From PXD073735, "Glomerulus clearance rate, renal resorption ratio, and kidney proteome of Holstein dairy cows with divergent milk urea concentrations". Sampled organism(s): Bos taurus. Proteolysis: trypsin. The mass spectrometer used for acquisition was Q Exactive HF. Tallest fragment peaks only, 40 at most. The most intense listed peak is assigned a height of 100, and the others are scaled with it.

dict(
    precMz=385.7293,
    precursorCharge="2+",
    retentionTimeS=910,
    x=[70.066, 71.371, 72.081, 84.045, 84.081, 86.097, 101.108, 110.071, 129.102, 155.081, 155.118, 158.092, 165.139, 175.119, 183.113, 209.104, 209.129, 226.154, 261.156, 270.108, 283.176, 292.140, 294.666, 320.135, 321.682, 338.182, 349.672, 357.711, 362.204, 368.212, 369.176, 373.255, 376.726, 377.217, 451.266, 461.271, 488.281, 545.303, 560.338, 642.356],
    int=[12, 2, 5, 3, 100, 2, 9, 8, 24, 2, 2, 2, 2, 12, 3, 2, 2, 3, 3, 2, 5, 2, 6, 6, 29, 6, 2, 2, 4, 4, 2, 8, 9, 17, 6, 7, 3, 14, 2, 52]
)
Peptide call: KPGGNLGK
Confidence: 0.85
Other possibilities: other 0.15
Modified residues: none
Theoretical neutral mass: 769.4446 Da
Precursor error: -0.8 ppm
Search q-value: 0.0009
From protein: Ubiquitin specific peptidase 53 (USP53, A0AAA9T6U9)
Location: 9-16
Species: Bos taurus
Neutral mass: 769.444 Da
Interpreted peaks:
70.066	imm(P)
84.081	imm(K-NH3)
86.097	imm(L/I)
101.108	a1
129.102	y1-H2O
155.081	internal-PG
209.129	b2-NH3
226.154	b2
283.176	b3
321.682	y7++
376.726	precursor-H2O++
377.217	precursor-NH3++
488.281	y5
545.303	y6
642.356	y7